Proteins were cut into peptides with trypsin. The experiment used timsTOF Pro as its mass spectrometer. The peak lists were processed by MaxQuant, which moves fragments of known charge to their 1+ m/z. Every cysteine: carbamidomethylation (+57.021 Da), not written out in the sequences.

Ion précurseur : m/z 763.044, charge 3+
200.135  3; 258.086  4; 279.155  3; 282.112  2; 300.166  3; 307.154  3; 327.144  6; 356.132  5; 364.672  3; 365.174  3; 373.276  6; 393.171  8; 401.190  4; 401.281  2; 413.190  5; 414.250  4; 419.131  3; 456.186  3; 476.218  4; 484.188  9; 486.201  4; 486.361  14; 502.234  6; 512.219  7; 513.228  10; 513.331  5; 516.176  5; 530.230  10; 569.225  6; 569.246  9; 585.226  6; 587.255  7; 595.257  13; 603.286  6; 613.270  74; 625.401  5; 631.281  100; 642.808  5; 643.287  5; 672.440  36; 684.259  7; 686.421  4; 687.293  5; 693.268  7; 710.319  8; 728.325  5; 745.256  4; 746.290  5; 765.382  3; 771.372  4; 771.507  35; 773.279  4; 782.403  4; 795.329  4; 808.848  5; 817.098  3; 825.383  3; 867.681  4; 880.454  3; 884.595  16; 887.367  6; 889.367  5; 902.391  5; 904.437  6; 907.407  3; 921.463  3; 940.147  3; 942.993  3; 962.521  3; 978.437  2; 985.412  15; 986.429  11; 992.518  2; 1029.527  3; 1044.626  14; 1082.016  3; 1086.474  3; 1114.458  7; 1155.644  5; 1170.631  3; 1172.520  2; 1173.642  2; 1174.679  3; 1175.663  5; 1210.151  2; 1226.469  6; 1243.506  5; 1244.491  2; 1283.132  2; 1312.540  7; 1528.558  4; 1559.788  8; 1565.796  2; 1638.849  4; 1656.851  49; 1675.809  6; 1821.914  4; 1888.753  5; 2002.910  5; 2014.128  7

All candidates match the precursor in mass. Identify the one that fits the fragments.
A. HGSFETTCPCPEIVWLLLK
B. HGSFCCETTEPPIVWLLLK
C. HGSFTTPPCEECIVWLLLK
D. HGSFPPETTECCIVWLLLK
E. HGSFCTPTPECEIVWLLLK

The answer is C.

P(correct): 0.99
Assignments: 631.28 = b6, 613.27 = b6-H2O, 1656.85 = y13, 672.44 = y5, 771.51 = y6, 884.60 = y7, 985.41 = b9, 1044.63 = y8, 486.36 = y4, 530.23 = b5, 710.32 = b7-H2O, 1559.79 = y12, 512.22 = b5-H2O, 693.27 = b12-H2O(2+), 1114.46 = b10, 502.23 = a5, 603.29 = a6, 373.28 = y3, 413.19 = b8(2+), 1155.64 = y9-H2O, 516.18 = internal PCEE, 1243.51 = b11, 728.33 = b7, 1638.85 = y13-H2O, 825.38 = b8, 456.19 = internal TPPC, 300.17 = internal WL, 921.46 = y15-NH3(2+), 364.67 = b7(2+), 1173.64 = y9